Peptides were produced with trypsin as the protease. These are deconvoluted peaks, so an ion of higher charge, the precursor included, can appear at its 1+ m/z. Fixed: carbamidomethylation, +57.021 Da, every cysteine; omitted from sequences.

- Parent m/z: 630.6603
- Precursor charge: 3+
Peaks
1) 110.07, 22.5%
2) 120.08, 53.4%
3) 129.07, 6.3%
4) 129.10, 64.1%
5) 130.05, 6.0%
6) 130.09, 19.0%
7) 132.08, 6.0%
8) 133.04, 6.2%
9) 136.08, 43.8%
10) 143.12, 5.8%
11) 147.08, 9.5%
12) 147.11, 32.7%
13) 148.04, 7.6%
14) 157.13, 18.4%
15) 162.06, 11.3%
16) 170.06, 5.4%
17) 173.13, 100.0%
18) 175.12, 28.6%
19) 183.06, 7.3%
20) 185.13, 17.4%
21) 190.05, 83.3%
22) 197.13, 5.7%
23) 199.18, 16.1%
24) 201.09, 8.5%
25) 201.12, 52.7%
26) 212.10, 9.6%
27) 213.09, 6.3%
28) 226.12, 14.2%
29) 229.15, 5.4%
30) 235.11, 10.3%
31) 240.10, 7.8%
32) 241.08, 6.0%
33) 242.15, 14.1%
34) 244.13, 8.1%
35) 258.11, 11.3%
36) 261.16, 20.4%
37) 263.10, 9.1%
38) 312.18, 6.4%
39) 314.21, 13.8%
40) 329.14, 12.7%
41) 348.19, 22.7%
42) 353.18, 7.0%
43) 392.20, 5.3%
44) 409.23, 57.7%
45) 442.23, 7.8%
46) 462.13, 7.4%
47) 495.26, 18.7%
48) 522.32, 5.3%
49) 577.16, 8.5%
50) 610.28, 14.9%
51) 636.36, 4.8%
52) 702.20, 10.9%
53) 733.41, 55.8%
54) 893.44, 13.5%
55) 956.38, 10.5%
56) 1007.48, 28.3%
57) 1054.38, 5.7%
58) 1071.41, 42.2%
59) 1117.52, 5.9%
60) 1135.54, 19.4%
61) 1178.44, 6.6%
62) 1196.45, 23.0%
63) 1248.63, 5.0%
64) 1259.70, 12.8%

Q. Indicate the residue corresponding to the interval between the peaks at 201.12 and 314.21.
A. The interval measures 113.09 and matches leucine or isoleucine (L/I), residue mass 113.08.

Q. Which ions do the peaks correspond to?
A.
175.12  y1 +R
312.18  y2 +H
409.23  y3 +P
522.32  y4 +L
636.36  y5 +N
733.41  y6 +P
893.44  y7 +C
1007.48  y8 +N
1135.54  y9 +Q
1248.63  y10 +L
201.12  b2 +SL
314.21  b3 +L
392.20  y3-NH3
173.13  a2
329.14  internal AEQ
442.23  internal LAEQ
110.07  Imm-H
133.04  Imm-C(cam)

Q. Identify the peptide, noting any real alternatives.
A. SLLAEQLQNCPNLPHR, probability 99%

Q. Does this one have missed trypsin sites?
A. None present.